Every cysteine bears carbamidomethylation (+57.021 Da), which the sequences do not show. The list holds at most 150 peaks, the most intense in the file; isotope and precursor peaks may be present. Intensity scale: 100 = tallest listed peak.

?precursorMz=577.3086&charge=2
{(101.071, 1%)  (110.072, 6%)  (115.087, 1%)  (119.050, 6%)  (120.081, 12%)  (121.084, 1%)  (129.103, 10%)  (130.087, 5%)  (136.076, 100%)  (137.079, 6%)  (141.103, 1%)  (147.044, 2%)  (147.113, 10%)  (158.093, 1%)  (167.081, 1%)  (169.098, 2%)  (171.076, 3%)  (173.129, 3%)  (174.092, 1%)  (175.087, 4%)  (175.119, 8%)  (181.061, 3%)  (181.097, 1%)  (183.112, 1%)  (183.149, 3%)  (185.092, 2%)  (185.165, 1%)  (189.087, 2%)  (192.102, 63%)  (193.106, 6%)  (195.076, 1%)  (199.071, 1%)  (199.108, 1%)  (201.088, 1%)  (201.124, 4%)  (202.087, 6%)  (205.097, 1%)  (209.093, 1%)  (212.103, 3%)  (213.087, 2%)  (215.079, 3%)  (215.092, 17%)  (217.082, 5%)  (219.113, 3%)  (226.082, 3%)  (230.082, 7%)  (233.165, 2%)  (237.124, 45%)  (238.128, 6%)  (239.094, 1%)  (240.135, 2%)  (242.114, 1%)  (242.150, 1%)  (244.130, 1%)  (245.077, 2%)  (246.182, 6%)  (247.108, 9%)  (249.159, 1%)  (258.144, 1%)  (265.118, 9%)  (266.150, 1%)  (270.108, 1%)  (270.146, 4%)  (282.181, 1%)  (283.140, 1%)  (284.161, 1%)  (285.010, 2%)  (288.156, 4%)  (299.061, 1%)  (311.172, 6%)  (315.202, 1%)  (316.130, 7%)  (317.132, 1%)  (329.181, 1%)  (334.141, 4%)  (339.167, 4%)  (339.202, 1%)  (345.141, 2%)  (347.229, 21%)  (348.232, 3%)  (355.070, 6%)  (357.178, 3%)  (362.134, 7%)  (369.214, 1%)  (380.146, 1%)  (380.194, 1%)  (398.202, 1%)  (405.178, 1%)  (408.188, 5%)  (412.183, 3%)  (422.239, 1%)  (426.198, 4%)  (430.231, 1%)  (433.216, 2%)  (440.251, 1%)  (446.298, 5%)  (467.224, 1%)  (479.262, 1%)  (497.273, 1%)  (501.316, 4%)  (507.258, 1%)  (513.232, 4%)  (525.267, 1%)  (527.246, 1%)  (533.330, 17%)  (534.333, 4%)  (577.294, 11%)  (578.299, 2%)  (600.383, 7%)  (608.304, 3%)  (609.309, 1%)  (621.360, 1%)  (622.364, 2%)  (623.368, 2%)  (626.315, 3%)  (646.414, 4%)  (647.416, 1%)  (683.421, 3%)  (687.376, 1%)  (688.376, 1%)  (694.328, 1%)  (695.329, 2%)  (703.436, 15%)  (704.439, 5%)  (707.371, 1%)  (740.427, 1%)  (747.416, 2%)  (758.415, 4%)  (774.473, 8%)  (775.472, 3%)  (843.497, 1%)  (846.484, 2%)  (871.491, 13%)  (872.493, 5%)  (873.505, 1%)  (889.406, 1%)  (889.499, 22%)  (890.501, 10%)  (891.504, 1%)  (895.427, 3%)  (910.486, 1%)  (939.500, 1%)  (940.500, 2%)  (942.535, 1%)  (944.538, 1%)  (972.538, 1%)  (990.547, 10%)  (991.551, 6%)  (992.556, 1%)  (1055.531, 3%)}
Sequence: YTS[Formyl]AGISVTVK - 90%
Chemical formula: C51H84N12O18
Calculated mass: 1152.6027 Da
Explained intensity: 55%
Cleavages seen: 10 of 10
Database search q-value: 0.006
From protein: High affinity immunoglobulin gamma Fc receptor I (FCGR1A, P12314)
Order not shown by the fragments: none
Peak labels:
mz,ion
129.10,y(1)-H2O
130.09,y(1)-NH3
136.08,Imm-Y
137.08,Imm-Y isotope
147.11,y(1)
173.13,IS-CO internal
183.11,IS-H2O internal
189.09,TS[Formyl]-CO internal
199.07,TS[Formyl]-H2O internal
201.12,IS internal
217.08,TS[Formyl] internal
237.12,a(2)
238.13,a(2) isotope
240.14,GIS-H2O internal
242.15,AGI internal
246.18,y(2)
247.11,b(2)-H2O
258.14,GIS internal
265.12,b(2)
270.15,SVT-H2O internal
288.16,SVT internal
329.18,AGIS internal
345.14,TS[Formyl]AG internal
347.23,y(3)
348.23,y(3) isotope
357.18,S[Formyl]AGI internal
362.13,b(3)-H2O
380.15,b(3)
446.30,y(4)
533.33,y(5)
534.33,y(5) isotope
646.41,y(6)
647.42,y(6) isotope
703.44,y(7)
704.44,y(7) isotope
774.47,y(8)
775.47,y(8) isotope
871.49,y(9)-H2O
872.49,y(9)-H2O isotope
889.50,y(9)
890.50,y(9) isotope
891.50,y(9) 2nd isotope
972.54,y(10)-H2O
990.55,y(10)
991.55,y(10) isotope
992.56,y(10) 2nd isotope

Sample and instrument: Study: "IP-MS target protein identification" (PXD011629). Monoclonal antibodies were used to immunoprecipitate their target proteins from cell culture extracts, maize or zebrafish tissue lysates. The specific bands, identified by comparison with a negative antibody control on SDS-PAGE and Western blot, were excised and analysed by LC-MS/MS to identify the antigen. Protease for the digest: trypsin. Fragmentation by HCD.